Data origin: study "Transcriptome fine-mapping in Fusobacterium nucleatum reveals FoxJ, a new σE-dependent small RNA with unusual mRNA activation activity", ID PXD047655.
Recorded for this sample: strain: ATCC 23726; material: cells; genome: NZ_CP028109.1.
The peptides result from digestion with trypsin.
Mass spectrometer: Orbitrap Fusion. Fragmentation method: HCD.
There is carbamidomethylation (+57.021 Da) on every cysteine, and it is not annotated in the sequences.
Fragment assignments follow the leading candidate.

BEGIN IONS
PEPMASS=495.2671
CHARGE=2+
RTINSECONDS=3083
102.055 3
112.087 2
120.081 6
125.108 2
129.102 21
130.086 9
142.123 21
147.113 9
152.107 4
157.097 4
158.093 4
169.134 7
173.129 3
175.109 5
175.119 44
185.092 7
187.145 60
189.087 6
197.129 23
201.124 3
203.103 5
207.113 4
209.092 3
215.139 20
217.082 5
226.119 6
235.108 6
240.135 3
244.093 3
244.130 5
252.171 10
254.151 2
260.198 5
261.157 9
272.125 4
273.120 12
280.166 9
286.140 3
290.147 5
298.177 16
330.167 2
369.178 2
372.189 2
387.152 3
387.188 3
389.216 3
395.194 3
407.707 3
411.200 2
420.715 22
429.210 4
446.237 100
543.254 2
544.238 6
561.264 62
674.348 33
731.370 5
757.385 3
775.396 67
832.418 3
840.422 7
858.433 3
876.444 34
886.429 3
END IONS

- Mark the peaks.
  - 175.119: y1 +R
- 290.147: y2 +D
- 389.216: y3 +V
- 446.237: y4 +G
- 561.264: y5 +D
- 674.348: y6 +L
- 775.396: y7 +T
- 876.444: y8 +T
- 215.139: b2 +IT
- 158.093: y1-NH3
- 273.120: y2-NH3
- 372.189: y3-NH3
- 429.210: y4-NH3
- 543.254: y5-H2O
- 544.238: y5-NH3
- 757.385: y7-H2O
- 858.433: y8-H2O
- 197.129: b2-H2O
- 298.177: b3-H2O
- 187.145: a2
- 129.102: int(GV-CO)
- 157.097: int(GV)
- 175.109: int(TT-CO)
- 185.092: int(TT-H2O)
- 203.103: int(TT)
- 272.125: int(DGV)
- 286.140: int(LDG)
- 330.167: int(TLD)
- 387.152: int(DGVD)
- 387.188: int(TLDG)
- 112.087: imm R-NH3

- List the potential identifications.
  {"ITTLDGVDR": "99%"}

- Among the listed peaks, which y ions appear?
  y1, y2, y3, y4, y5, y6, y7 and y8.

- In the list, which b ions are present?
  b2.

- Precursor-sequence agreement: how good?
  The error is +0.7 ppm, given a calculated m/z of 495.2667.

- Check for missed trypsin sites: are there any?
  It has none.